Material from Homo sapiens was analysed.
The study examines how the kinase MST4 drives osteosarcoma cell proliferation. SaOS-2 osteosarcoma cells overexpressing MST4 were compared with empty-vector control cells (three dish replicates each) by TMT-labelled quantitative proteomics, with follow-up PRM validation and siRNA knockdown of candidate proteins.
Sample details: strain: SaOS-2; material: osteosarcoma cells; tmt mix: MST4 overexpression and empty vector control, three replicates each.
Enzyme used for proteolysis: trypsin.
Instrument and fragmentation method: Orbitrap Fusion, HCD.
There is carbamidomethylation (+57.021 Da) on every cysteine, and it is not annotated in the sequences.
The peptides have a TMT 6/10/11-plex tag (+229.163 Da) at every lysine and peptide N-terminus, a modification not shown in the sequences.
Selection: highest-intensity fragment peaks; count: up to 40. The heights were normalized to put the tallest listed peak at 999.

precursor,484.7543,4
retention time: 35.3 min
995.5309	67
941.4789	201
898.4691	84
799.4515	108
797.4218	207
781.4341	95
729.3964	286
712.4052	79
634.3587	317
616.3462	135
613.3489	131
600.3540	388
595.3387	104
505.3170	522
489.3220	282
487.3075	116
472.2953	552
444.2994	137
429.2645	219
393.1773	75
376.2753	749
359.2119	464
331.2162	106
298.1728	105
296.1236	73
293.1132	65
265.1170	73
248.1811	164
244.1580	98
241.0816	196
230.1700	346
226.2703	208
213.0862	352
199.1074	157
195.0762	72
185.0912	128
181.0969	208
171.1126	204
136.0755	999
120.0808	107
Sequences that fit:
1. EIQEPDPTYEEK	firm, 99%
Elemental formula: C80[13C]8H136N16[15N]2O30
Theoretical neutral mass: 1934.9879 Da
Precursor error: +0.1 ppm
Matched intensity: 78%
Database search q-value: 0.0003
Source protein: SWI/SNF-related matrix-associated actin-dependent regulator of chromatin subfamily A member 5 (SMARCA5, O60264)
Location: 72-83
Neutral mass: 1934.988 Da
Residues the ladder does not order: P5-D6
Peaks accounted for:
995.5309	67 <y6>
941.4789	201 <b6>
898.4691	84 <y5>
799.4515	108 <unknown>
797.4218	207 <y4>
781.4341	95 <unknown>
729.3964	286 <b4>
712.4052	79 <unknown>
634.3587	317 <y3>
616.3462	135 <y3-H2O>
613.3489	131 <unknown>
600.3540	388 <b3>
595.3387	104 <unknown>
505.3170	522 <y2>
489.3220	282 <unknown>
487.3075	116 <y2-H2O>
472.2953	552 <b2>
444.2994	137 <a2>
429.2645	219 <unknown>
393.1773	75 <unknown>
376.2753	749 <y1>
359.2119	464 <b1>
331.2162	106 <a1>
298.1728	105 <unknown>
296.1236	73 <unknown>
293.1132	65 <internal-YE>
265.1170	73 <internal-TY>
248.1811	164 <unknown>
244.1580	98 <y2-H2O^2>
241.0816	196 <unknown>
230.1700	346 <cleaved tag>
226.2703	208 <unknown>
213.0862	352 <internal-PD>
199.1074	157 <internal-PT>
195.0762	72 <unknown>
185.0912	128 <internal-PD-CO>
181.0969	208 <internal-PT-H2O>
171.1126	204 <internal-PT-CO>
136.0755	999 <imm Y>
120.0808	107 <unknown>